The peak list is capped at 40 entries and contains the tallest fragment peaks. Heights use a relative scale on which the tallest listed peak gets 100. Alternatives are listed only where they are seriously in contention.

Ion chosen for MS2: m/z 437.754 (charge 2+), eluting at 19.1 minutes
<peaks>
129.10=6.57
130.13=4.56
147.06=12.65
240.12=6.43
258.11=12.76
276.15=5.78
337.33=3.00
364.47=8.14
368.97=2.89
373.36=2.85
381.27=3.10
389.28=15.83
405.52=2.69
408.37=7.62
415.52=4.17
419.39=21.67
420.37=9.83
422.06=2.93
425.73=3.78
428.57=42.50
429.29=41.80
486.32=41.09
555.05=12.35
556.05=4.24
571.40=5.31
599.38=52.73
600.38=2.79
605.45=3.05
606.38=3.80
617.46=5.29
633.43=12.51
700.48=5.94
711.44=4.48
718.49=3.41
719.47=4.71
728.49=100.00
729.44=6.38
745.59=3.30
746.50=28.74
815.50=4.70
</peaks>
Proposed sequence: RISEIEK
ID confidence: 0.98
Not ruled out: none
Modified residues: none | Formula: C37H67N11O13 | Matched intensity: 59% | Bonds covered: 5 of 6 | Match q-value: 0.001 | Protein: Small ribosomal subunit protein uS2 (rpsB, A6QGF6) | Protein positions: 113-119 | Observed mass: 873.493 Da
Peak annotations: y1 (147.06), y2 (276.15), y3 (389.28), y5 (605.45), y6 (718.49), b4 (486.32), b5 (599.38), b6 (728.49), y2-H2O (258.11), b6-NH3 (711.44), a5 (571.40), precursor-H2O++ (428.57), b5 isotope (600.38), b6 isotope (729.44)

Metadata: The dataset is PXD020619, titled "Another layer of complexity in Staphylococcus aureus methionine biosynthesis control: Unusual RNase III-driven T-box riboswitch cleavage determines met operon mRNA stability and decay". Source organism: Staphylococcus aureus subsp. aureus str. Newman. The proteins had been digested by trypsin. The experiment used CID for fragmentation. Expect fragment mass errors of up to 0.5 m/z.